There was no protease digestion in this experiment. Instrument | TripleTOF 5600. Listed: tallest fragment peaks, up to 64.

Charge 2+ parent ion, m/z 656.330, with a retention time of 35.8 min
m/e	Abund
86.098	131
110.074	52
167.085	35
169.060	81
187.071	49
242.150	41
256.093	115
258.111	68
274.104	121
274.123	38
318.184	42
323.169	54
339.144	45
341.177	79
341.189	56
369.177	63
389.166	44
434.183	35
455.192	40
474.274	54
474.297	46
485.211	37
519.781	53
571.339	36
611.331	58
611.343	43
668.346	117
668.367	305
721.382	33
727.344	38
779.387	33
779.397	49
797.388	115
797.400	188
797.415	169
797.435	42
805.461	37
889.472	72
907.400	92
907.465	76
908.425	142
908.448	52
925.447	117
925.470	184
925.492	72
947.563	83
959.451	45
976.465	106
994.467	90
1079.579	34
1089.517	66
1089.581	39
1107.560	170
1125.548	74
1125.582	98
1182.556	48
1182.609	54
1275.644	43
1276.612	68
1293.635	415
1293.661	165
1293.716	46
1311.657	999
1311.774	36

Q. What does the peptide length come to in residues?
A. 11 amino acid residues.

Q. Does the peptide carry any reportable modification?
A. Nope.

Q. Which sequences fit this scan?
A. EGSLQEGHRLW - 99%

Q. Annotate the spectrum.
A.
  668.367 y5
  797.400 y6
  925.470 y7
  1107.560 b10
  86.098 immonium L/I
  274.104 b3
  256.093 b3-H2O
  976.465 b9-H2O
  1125.582 y9
  994.467 b9
  169.060 b2-H2O
  907.465 y7-H2O
  369.177 b4-H2O
  474.274 y3
  1182.609 y10
  519.781 y8++
  908.448 y7-NH3
  110.074 immonium H
  779.397 y6-H2O
  187.071 b2
  611.343 y4
  318.184 y2

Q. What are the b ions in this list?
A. b2, b3, b9 and b10.

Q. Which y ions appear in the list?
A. y2, y3, y4, y5, y6, y7, y8, y9 and y10.

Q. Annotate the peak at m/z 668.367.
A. The peak at m/z 668.367 is assigned to y5, which represents the last 5 residues (GHRLW), charge 1+.